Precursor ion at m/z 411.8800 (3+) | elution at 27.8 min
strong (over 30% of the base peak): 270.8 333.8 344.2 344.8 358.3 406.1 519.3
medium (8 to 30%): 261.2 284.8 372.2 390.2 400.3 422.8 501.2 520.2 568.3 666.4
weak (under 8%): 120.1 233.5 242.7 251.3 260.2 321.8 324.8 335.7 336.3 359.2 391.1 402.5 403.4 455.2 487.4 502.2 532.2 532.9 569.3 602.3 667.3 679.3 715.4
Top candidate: GIHFLFEENK
Confidence: 0.99
Mods: none; Molecular formula: C58H84N14O16; Calculated mass: 1232.6190 Da; Mass error: -0.6 ppm; Cleavages seen: 5 of 9; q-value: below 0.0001; Residues the ladder does not order: G1-I2, H3-L5, N9-K10
Fragment matches: imm(F) 120.1 | y4²⁺ 260.2 | y2 261.2 | b5²⁺ 284.8 | y5²⁺ 333.8 | b6²⁺ 358.3 | y3-H2O 372.2 | y3 390.2 | y3 iso1 391.1 | prec-H2O³⁺ 406.1 | b7²⁺ 422.8 | b8²⁺ 487.4 | y4-H2O 501.2 | y4 519.3 | y4 iso1 520.2 | y8²⁺ 532.2 | b5 568.3 | b5 iso1 569.3 | y5 666.4 | y5 iso1 667.3 | b6 715.4

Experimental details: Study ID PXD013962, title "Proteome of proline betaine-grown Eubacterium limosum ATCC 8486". The sample originates from Eubacterium limosum. The sample: strain: ATCC 8486; material: cells; medium: defined medium with 50 mM proline betaine; treatment: growth substrate proline betaine. The protein sample was treated with trypsin for digestion. MS instrument: Orbitrap Fusion. Low-resolution MS/MS; allow 0.5 m/z on fragment masses.